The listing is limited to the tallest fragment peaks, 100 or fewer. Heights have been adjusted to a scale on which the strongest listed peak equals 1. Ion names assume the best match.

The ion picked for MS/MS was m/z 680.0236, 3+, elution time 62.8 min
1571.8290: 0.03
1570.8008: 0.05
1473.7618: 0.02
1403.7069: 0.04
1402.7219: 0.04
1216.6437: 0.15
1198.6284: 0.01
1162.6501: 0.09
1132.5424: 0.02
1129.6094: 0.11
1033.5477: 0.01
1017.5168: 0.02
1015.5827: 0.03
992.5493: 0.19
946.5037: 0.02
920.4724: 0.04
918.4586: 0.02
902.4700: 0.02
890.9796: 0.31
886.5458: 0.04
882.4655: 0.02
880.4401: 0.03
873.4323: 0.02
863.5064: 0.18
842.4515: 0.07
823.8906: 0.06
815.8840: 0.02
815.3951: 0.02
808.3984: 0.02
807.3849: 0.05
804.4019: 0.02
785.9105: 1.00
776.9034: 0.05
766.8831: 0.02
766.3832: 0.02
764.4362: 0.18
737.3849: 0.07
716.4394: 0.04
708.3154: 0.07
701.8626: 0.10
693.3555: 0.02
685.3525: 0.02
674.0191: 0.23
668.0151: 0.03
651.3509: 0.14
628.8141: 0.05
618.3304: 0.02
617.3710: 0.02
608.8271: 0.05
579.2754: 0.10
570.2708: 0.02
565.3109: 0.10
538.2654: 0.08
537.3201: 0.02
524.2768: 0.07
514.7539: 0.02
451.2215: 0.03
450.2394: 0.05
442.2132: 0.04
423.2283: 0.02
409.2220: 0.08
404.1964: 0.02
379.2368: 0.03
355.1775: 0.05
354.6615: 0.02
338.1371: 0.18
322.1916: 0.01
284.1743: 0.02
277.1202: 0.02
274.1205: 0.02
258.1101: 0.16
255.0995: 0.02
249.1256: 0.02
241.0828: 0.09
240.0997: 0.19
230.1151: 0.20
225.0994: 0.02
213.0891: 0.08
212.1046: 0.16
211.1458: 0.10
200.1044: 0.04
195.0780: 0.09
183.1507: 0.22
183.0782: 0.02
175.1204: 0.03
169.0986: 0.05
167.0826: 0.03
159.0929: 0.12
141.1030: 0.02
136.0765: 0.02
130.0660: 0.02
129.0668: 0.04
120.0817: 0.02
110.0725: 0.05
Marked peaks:
mz,ion
175.1204,y1
322.1916,y2
409.2220,y3
538.2654,y4
651.3509,y5
764.4362,y6
863.5064,y7
992.5493,y8
1129.6094,y9
565.3109,y9(2+)
1216.6437,y10
608.8271,y10(2+)
1402.7219,y11
701.8626,y11(2+)
1473.7618,y12
737.3849,y12(2+)
1570.8008,y13
785.9105,y13(2+)
842.4515,y14(2+)
890.9796,y15(2+)
258.1101,b2
1198.6284,y10-H2O
693.3555,y11-NH3(2+)
776.9034,y13-H2O(2+)
882.4655,y15-NH3(2+)
946.5037,y16-H2O(2+)
240.0997,b2-H2O
241.0828,b2-NH3
338.1371,b3-NH3
450.2394,b4-H2O
451.2215,b4-NH3
618.3304,b6-H2O
804.4019,b7-H2O
514.7539,b9-H2O(2+)
579.2754,b10-H2O(2+)
628.8141,b11-H2O(2+)
685.3525,b12-H2O(2+)
230.1151,a2
674.0191,parent-H2O(3+)
141.1030,int PA-CO
169.0986,int PA
183.1507,int PL-CO
211.1458,int PL
225.0994,int SH
274.1205,int WS
355.1775,int PAW
379.2368,int PLPA
442.2132,int PAWS
708.3154,int PAWSHE
110.0725,imm(H)
120.0817,imm(F)
159.0929,imm(W)
Candidates, best first:
1. QEPLPAWSHEVILESFR	99%
Mass error: +8.3 ppm
Cleavages seen: 15 of 16
Species: Homo sapiens
Observed mass: 2037.049 Da
Stretches of unproven order: Q1-E2

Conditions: Species: Homo sapiens. Peptides were generated by digestion with trypsin. Fragmentation = HCD.